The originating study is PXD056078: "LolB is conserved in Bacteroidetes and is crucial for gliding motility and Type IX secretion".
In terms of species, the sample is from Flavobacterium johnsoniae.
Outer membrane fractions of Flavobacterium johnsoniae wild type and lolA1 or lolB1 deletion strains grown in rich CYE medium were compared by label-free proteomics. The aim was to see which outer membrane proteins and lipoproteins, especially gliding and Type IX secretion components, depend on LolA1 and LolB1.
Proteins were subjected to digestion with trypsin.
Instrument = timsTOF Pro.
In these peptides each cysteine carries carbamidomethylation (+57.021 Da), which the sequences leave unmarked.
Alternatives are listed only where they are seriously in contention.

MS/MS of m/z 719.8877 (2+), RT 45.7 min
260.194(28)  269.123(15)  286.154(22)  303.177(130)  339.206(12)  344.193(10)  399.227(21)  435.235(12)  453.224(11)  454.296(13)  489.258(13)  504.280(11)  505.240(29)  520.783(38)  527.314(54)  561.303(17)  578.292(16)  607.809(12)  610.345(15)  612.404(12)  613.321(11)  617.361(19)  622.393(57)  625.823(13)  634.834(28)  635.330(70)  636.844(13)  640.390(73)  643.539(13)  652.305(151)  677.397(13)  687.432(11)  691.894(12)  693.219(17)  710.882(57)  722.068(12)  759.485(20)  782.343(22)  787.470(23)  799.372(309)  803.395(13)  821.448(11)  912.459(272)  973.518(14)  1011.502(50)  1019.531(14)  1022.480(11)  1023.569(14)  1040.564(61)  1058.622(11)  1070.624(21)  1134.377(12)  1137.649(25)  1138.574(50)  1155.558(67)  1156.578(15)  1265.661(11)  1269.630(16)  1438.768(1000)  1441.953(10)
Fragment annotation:
m/z 303.18: y(2)
m/z 505.24: y(4)
m/z 652.31: y(5)
m/z 799.37: y(6)
m/z 912.46: y(7)
m/z 1040.56: y(8)
m/z 520.78: y(8)^2
m/z 1155.56: y(9)
m/z 578.29: y(9)^2
m/z 634.83: y(10)^2
m/z 399.23: b(4)
m/z 527.31: b(5)
m/z 787.47: b(7)
m/z 286.15: y(2)-NH3
m/z 782.34: y(6)-NH3
m/z 1138.57: y(9)-NH3
m/z 625.82: y(10)-H2O^2
m/z 622.39: b(6)-H2O
m/z 710.88: precursor-H2O^2
m/z 1438.77: precursor
m/z 504.28: int. DKLF
Possible sequences:
* GIIDKLFFSDQR: 0.99
PTMs: none
Formula: C66H103N17O19
Theoretical neutral mass: 1437.7616 Da
Error: -0.5 ppm
Explained intensity: 78%
Backbone bonds with an ion: 8 of 11
Protein: DNA-directed RNA polymerase subunit beta (rpoB, A5FIJ3)
Residues: 343-354
Organism: Flavobacterium johnsoniae
Order not shown by the fragments: G1-I2, S9-D10, Q11-R12